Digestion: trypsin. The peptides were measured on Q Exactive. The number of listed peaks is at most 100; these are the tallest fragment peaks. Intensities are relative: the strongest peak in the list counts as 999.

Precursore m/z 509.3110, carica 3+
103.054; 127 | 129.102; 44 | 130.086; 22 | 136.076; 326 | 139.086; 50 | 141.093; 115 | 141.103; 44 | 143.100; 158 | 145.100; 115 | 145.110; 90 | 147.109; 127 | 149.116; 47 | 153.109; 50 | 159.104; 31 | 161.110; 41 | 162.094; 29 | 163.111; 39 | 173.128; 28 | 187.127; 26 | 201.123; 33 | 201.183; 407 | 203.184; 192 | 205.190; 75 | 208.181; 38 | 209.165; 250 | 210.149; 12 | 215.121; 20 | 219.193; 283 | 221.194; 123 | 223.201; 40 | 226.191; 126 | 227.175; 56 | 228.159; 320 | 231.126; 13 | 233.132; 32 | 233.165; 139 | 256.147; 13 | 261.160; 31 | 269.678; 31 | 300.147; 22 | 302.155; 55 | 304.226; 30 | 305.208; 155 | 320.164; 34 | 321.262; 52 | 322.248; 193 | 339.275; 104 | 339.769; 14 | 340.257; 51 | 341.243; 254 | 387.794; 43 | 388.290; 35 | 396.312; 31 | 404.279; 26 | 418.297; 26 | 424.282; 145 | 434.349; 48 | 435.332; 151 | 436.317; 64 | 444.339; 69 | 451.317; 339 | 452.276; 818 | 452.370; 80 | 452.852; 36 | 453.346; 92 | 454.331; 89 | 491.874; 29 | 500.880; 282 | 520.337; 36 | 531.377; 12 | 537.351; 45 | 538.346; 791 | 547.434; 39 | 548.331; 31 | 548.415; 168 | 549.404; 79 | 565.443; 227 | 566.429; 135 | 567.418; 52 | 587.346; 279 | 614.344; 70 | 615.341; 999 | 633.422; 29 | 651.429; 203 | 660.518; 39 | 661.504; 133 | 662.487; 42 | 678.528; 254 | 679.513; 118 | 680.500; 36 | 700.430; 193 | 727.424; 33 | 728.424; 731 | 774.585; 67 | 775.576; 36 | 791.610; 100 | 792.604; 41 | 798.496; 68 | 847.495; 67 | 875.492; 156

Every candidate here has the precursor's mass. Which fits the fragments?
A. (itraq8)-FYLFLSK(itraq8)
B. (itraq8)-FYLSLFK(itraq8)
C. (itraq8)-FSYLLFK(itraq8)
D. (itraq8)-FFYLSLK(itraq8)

Choose A, (itraq8)-FYLFLSK(itraq8). b and y ions matched: 9 for A, 5 for B, 2 for C and 4 for D.

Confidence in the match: 98%
Assigned peaks: y1 +K(itraq8) 451.32 | y2 +S 538.35 | y2^2 269.68 | y3 +L 651.43 | y4 +F 798.50 | b1 +(itraq8)-F 452.28 | b2 +Y 615.34 | b3 +L 728.42 | b4 +F 875.49 | y2-H2O 520.34 | y2-NH3^2 261.16 | y3-H2O 633.42 | a1 424.28 | a2 587.35 | a3 700.43 | a4 847.50 | LS-CO internal 173.13 | LS internal 201.12 | immonium Y 136.08